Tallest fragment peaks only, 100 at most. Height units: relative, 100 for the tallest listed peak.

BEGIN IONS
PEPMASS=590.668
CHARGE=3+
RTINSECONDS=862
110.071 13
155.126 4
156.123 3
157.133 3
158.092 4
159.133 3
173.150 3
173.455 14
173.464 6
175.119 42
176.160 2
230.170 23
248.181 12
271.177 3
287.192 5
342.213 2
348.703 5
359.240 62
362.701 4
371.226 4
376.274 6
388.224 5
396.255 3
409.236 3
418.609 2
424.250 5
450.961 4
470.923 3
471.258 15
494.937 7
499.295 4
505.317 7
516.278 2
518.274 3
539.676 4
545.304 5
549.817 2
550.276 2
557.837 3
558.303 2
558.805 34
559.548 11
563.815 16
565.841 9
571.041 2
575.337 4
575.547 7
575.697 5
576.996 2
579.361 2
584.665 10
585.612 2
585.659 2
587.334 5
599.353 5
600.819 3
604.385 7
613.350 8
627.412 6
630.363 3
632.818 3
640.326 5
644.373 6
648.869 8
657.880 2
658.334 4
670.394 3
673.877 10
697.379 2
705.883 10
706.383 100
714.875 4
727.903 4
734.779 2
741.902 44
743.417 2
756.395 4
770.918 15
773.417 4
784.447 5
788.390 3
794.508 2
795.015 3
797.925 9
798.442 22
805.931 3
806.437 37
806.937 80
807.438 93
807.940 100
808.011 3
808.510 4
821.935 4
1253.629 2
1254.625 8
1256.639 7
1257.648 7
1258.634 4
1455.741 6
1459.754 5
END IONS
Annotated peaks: 175.12 y1 +R, 359.24 y3 +AI, 545.30 y5 +AD, 644.37 y6 +V, 773.42 y7 +E, 565.84 y8^2 +K(+229.16), 630.36 y9^2 +E, 673.88 y10^2 +S, 287.19 b1 +(+229.16)-G, 424.25 b2 +H, 640.33 b4 +SE, 499.30 b5^2 +K(+229.16), 563.82 b6^2 +E, 613.35 b7^2 +V, 648.87 b8^2 +A, 706.38 b9^2 +D, 741.90 b10^2 +A, 798.44 b11^2 +I, 158.09 y1-NH3, 271.18 y2-NH3, 342.21 y3-NH3, 756.40 y7-NH3, 697.38 b9-H2O^2, 396.26 a2, 584.67 precursor-H2O^3, 110.07 immonium H, 230.17 tag ion
Sequence: (+229.16)-GHSEK(+229.16)EVADAIR
Estimated confidence: 0.99
Next best: -
PTMs: a TMT 6/10/11-plex tag on the N-terminus and a TMT 6/10/11-plex tag on K5; Share of listed intensity explained: 39%; Bonds covered: 11 of 11; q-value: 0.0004; Protein match: 45 kDa calcium-binding protein (SDF4, Q9BRK5); Species: Homo sapiens

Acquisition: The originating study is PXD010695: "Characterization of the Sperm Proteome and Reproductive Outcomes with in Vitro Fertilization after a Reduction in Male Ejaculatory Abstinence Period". Organism(s): Homo sapiens. Conditions of this sample: material: sperm from semen; clinical group: normal. The peptides come from proteins digested with trypsin. How were the spectra acquired? On Orbitrap Fusion, using HCD.